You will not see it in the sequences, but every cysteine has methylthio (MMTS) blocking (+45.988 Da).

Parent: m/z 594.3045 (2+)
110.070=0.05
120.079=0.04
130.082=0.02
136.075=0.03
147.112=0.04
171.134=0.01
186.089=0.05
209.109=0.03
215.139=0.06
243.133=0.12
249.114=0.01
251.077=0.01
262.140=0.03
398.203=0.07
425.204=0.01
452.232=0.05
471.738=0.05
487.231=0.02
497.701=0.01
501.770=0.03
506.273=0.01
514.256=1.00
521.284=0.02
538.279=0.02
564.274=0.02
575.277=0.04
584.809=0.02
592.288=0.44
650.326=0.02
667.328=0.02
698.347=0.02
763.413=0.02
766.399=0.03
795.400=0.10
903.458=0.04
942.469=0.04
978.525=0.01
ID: ANVHVELYDK
Reliability: 99%
Formula: C53H82N14O17
Calculated mass: 1186.5982 Da
Mass error: -3.2 ppm
Cleavages seen: 8 of 9
Organism: Heligmosomoides polygyrus
Specificity: one end was not made by the enzyme
Stretches of unproven order: A1-N2
Assigned peaks: 186.089 b2 | 452.232 y7^2+ | 110.070 immonium H | 147.112 y1 | 903.458 y7 | 136.075 immonium Y | 262.140 y2 | 766.399 y6 | 501.770 y8^2+ | 667.328 y5 | 521.284 b5 | 763.413 b7 | 650.326 b6 | 425.204 y3

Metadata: Source organism: Heligmosomoides polygyrus bakeri. Experimental condition: material: excretory-secretory products; time: L4 stage (6 days post infection). Enzyme used for proteolysis: trypsin. Recorded on LTQ Orbitrap Elite.